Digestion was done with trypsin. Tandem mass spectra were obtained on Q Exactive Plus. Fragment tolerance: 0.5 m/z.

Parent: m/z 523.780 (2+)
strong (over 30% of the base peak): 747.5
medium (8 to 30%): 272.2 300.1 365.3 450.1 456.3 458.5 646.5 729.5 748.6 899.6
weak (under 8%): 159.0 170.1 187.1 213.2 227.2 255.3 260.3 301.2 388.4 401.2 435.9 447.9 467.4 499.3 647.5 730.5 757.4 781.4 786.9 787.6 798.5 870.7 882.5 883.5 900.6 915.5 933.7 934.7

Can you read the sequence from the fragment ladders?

Precursor neutral mass is 1045.545 Da (m/z 523.780, charge state 2+).

y ladder from the C-terminus, baseline water + proton = 19.018:
y 388.4: +369.4 = a stretch that the mass alone does not identify
y 646.5: +258.1 = a mass that would fit E + E
y 747.5: +101.0 = T
y 933.7: +186.2 = W
Between the last y ion and the whole peptide (MH+): 112.9 = L/I

b series, reading in from the N-terminus, initial value a proton (1.007):
b2 300.1: +299.1 = a gap that may be L/I + W (this step gives no order)
b3 401.2: +101.1 = T

Putting the steps together: LWT<258.1><369.4>. This is not a full sequence. I and L are not distinguished.

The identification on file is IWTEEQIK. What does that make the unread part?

EE accounts for the 258.1 gap (calc. 258.085).
QIK accounts for the 369.4 gap (calc. 369.238).
The whole peptide comes to 1045.544 Da, against 1045.545 measured.

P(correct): 99%
Peaks accounted for: 747.5 [y(6)], 365.3 [y(6)-18(2+)], 300.1 [b(2)], 729.5 [y(6)-18], 748.6 [y(6) isotope], 646.5 [y(5)], 458.5 [y(7)-18(2+)], 272.2 [a(2)], 915.5 [y(7)-18], 933.7 [y(7)], 882.5 [b(7)-18], 467.4 [y(7)(2+)], 401.2 [b(3)], 159.0 [W immonium], 388.4 [y(3)], 647.5 [y(5) isotope], 934.7 [y(7) isotope]